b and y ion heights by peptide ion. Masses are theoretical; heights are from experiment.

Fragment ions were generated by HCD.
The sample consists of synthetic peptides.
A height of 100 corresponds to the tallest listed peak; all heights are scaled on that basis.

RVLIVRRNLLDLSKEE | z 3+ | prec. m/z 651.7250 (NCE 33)
148.0604 27 y1
203.1026 4 y3^2
277.1030 8 y2
369.2609 6 b3
405.1980 16 y3
447.3114 5 b7^2
492.2300 7 y4
504.3329 3 b8^2
605.3141 34 y5
617.4169 8 b10^2
674.9304 100 b11^2
720.3410 4 y6
731.4725 7 b12^2
774.9885 10 b13^2
839.0359 21 b14^2
899.0333 4 y15^2

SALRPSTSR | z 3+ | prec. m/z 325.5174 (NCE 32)
159.0764 14 b2
175.1190 100 y1
262.1510 33 y2
274.1454 2 y5^2
352.1959 5 y6^2
408.7379 21 y7^2
444.2565 12 y8^2
450.2307 2 y4

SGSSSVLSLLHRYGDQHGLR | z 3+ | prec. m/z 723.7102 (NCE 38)
145.0608 44 b2
175.1190 66 y1
232.0928 16 b3
288.2030 8 y2
345.2245 14 y3
482.2834 5 y4
551.2811 8 y9^2
610.3420 84 y5
619.8105 28 y10^2
676.3525 27 y11^2
725.3689 5 y6
732.8946 17 y12^2
776.4106 80 y13^2
782.3904 14 y7
832.9526 100 y14^2
882.4868 49 y15^2
926.0028 47 y16^2
945.4537 21 y8
969.5189 29 y17^2

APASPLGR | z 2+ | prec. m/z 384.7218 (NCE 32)
169.0972 48 b2
175.1190 32 y1
221.6423 8 y4^2
232.1404 5 y2
240.1343 10 b3
327.1663 7 b4
345.2245 4 y3
349.2032 59 y7^2
442.2773 58 y4
529.3093 60 y5
600.3464 100 y6
697.3992 15 y7

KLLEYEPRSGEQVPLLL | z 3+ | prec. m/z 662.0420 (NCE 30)
132.1019 17 y1
242.1863 3 b2
245.1860 32 y2
355.2704 2 b3
358.2700 2 y3
455.3228 16 y4
484.3130 2 b4
647.3763 1 b5
651.8381 4 b11^2
715.8674 49 b12^2
765.4016 100 b13^2
776.4189 5 b6
813.9279 19 b14^2
870.4700 73 b15^2
927.0120 10 b16^2
1029.5728 2 b8
1302.6688 1 b11

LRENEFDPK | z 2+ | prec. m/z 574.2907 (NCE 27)
147.1128 3 y1
244.1656 87 y2
270.1924 1 b2
359.1925 1 y3
399.2350 1 b3
452.7116 1 b7^2
506.2609 1 y4
513.2780 1 b4
642.3206 2 b5
749.3464 1 y6
789.3890 1 b6
878.3890 1 y7
904.4159 100 b7
1001.4687 1 b8

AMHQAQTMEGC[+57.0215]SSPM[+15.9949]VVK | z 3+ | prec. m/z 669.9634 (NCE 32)
147.1128 35 y1
246.1812 24 y2
295.1725 9 y5^2
338.6885 7 y6^2
340.1438 29 b3
345.2496 14 y3
384.6765 21 b7^2
462.2199 9 y8^2
468.2024 43 b4
514.7180 12 b9^2
539.2395 48 b5
589.3378 88 y5
667.2980 62 b6
676.3698 49 y6
763.4019 95 y7
768.3458 88 b7
899.3862 32 b8
923.4325 31 y8
980.4540 100 y9
1028.4288 24 b9
1085.4503 14 b10
1109.4966 52 y10

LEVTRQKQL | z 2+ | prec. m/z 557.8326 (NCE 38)
132.1019 7 y1
243.1339 100 b2
260.1605 7 y2
342.2024 5 b3
387.2350 2 y6^2
388.2554 5 y3
428.2560 4 b7^2
436.7693 14 y7^2
492.2853 20 b8^2
501.2906 7 y8^2
599.3511 12 b5
672.4152 12 y5
727.4097 6 b6
773.4628 39 y6
855.5047 59 b7
872.5312 68 y7
983.5632 6 b8
1001.5738 34 y8

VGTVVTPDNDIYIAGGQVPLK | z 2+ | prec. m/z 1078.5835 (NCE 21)
147.1128 4 y1
157.0972 1 b2
258.1448 12 b3
357.2133 47 b4
357.2496 55 y3
456.2816 53 b5
557.3293 73 b6
584.3766 3 y5
641.3981 5 y6
654.3821 2 b7
698.4196 20 y7
769.4567 30 y8
800.4225 19 y15^2
850.9464 31 y16^2
882.5407 12 y9
900.4805 13 y17^2
950.0148 4 y18^2
998.4789 5 b10
1000.5386 3 y19^2
1029.0493 1 y20^2
1045.6040 18 y10
1111.5630 8 b11
1158.6881 6 y11
1273.7151 3 y12
1387.7103 9 b13
1458.7474 3 b14
1502.7849 2 y14
1515.7689 1 b15
1599.8376 100 y15
1700.8854 41 y16
1799.9174 17 b18
1799.9537 17 y17